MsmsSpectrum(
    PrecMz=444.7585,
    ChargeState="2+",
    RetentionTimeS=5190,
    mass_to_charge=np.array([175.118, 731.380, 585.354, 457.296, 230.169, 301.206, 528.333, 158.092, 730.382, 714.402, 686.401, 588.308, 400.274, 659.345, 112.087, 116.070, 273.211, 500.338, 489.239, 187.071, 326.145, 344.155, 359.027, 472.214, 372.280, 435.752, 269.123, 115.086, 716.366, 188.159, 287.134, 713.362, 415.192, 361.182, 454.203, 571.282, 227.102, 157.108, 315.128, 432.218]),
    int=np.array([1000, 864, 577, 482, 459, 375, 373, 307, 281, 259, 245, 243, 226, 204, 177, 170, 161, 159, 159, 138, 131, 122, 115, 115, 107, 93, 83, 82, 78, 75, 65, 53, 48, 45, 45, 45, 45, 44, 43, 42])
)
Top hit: (tmt)-AVGAGER (very high)
Modified residues: a TMT 6/10/11-plex tag on the N-terminus; Monoisotopic mass: 887.5028 Da; Matched intensity: 73%; Bonds covered: 6 of 6; Precursor neutral mass: 887.502 Da
Assigned peaks: 112.087: imm(R-NH3), 157.108: y1-H2O, 158.092: y1-NH3, 175.118: y1, 187.071: int(GE), 230.169: cleaved tag, 273.211: a1, 287.134: y2-NH3, 301.206: b1, 315.128: int(GAGE), 344.155: y3-NH3, 361.182: y3, 372.280: a2, 400.274: b2, 415.192: y4-NH3, 432.218: y4, 435.752: p-H2O 2+, 457.296: b3, 472.214: y5-NH3, 489.239: y5, 500.338: a4, 528.333: b4, 571.282: y6-NH3, 585.354: b5, 588.308: y6, 686.401: a6, 714.402: b6

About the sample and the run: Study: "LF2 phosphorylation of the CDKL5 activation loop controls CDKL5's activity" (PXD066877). The sample analysed here came from Chlamydomonas reinhardtii. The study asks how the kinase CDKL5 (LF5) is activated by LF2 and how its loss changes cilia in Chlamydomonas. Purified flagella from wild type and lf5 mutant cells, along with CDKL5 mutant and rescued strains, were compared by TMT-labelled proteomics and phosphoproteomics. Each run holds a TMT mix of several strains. Conditions of this sample: method: TMT 6-plex, Q Exactive Plus. Digestion of the proteins employed trypsin. Fragmentation was done with HCD.